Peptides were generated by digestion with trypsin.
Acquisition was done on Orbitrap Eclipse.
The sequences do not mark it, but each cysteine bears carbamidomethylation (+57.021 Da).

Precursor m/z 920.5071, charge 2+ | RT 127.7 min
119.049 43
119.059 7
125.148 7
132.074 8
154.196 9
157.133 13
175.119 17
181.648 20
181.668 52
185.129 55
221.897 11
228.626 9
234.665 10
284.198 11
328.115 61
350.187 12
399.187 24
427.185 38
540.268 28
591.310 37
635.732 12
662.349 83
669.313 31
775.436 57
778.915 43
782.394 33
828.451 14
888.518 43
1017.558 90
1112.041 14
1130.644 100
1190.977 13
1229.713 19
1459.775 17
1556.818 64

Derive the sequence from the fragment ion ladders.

The neutral mass of the precursor (m/z 920.5071, 2+) is 1839.000 Da.

y-ion series, C-terminus onward, starting at 19.018 (water plus a proton):
y1 175.119: +156.101 = R
y? 591.310: +416.191 = an unresolved gap
y? 662.349: +71.039 = A
y? 775.436: +113.087 = L/I
y? 888.518: +113.082 = L/I
y? 1017.558: +129.040 = E
y? 1130.644: +113.086 = L/I
y? 1229.713: +99.069 = V
y? 1459.775: +230.062 = a mass that would fit D + D
y? 1556.818: +97.043 = P
Final y -> MH+: 283.19 = an unresolved gap

Here is the b series, read from the N-terminus and starting from a proton (1.007):
b2 185.129: +184.122 = a gap consistent with A + L/I
b3 284.198: +99.069 = V

Partial sequence: <184.122>VP<230.062>VLELLA<416.191>R. L stands for leucine or isoleucine, which have the same mass.

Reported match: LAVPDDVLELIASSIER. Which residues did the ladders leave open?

184.122: LA, 184.121 by calculation
230.062: DD, 230.054 by calculation
416.191: SSIE, 416.191 by calculation
Calculated mass 1838.999 Da; observed 1839.000 Da.

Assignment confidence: high, 99%
Assignments: 157.133 a(2), 175.119 y(1), 185.129 b(2), 284.198 b(3), 328.115 internal PDD, 427.185 internal VPDD, 540.268 internal PDDVL, 591.310 y(5), 662.349 y(6), 669.313 internal PDDVLE, 775.436 y(7), 778.915 y(14) 2+, 828.451 y(15) 2+, 888.518 y(8), 1017.558 y(9), 1130.644 y(10), 1229.713 y(11), 1459.775 y(13), 1556.818 y(14)